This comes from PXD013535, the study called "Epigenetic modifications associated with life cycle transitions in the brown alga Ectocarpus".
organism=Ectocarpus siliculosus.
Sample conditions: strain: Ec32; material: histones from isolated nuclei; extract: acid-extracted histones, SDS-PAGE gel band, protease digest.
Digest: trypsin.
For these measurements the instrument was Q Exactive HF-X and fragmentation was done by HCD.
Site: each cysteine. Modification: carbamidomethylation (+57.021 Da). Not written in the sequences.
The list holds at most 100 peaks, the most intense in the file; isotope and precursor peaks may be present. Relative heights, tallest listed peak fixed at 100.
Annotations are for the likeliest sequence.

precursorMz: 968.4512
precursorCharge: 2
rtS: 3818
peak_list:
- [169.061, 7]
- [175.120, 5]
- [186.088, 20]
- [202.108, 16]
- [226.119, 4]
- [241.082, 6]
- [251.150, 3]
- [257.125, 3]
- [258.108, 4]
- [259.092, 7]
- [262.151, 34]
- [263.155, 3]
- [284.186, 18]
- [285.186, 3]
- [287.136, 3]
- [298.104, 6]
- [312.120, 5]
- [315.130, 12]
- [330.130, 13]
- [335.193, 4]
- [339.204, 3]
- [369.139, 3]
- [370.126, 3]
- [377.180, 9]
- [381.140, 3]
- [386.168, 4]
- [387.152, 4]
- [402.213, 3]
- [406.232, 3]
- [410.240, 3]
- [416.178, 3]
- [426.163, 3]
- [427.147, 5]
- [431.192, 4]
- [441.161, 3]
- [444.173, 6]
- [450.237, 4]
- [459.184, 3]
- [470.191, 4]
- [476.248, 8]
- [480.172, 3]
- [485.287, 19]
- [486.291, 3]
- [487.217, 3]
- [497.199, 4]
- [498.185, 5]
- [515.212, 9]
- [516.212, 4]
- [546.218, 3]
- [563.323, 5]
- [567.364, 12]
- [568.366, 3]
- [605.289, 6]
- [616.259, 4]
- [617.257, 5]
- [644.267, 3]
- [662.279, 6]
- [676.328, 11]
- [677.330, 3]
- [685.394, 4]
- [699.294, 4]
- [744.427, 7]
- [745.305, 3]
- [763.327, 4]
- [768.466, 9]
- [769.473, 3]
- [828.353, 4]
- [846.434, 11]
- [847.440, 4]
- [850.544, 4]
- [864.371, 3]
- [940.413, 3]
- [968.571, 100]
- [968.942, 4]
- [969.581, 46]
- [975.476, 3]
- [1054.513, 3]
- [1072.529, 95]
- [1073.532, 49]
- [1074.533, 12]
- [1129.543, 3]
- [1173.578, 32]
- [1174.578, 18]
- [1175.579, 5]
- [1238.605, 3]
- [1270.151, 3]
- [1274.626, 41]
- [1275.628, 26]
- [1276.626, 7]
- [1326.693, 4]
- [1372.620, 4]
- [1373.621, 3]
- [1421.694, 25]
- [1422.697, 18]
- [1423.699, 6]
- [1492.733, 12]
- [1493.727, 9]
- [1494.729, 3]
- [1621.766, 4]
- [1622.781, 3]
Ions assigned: b(2)-NH3 (169.061) | y(1) (175.120) | b(2) (186.088) | internal-EE-H2O (241.082) | internal-QE (258.108) | internal-EE (259.092) | y(2) (262.151) | y(2) isotope (263.155) | a(3) (287.136) | b(3)-NH3 (298.104) | internal-EEA-H2O (312.120) | b(3) (315.130) | internal-EEA (330.130) | internal-QEE-H2O (369.139) | y(3) (377.180) | internal-QEE (387.152) | a(4) (416.178) | b(4)-H2O (426.163) | b(4)-NH3 (427.147) | b(4) (444.173) | y(4) (476.248) | a(5) (487.217) | b(5)-H2O (497.199) | b(5)-NH3 (498.185) | b(5) (515.212) | b(5) isotope (516.212) | y(5) (605.289) | b(6)-H2O (644.267) | b(6) (662.279) | y(6) (676.328) | y(6) isotope (677.330) | b(7) (763.327) | y(8) (846.434) | y(8) isotope (847.440) | b(8) (864.371) | y(9) (975.476) | y(10)-H2O (1054.513) | y(10) (1072.529) | y(10) isotope (1073.532) | y(10) 2nd isotope (1074.533) | y(11) (1173.578) | y(11) isotope (1174.578) | y(11) 2nd isotope (1175.579) | y(12) (1274.626) | y(12) isotope (1275.628) | y(12) 2nd isotope (1276.626) | y(13) (1421.694) | y(13) isotope (1422.697) | y(13) 2nd isotope (1423.699) | y(14) (1492.733) | y(14) isotope (1493.727) | y(14) 2nd isotope (1494.729) | y(15) (1621.766) | y(15) isotope (1622.781)
Peptide call: GQEEAFTTPEGLAEVDSR (very strong)
Modifications: none
Explained intensity: 63%
Cleavages seen: 15 of 17
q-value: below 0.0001
Protein match: Eukaryotic translation initiation factor 3 subunit F (EIF3f, D8LDJ7)
Position in protein: 215-232
Organism: Ectocarpus siliculosus
Observed mass: 1934.888 Da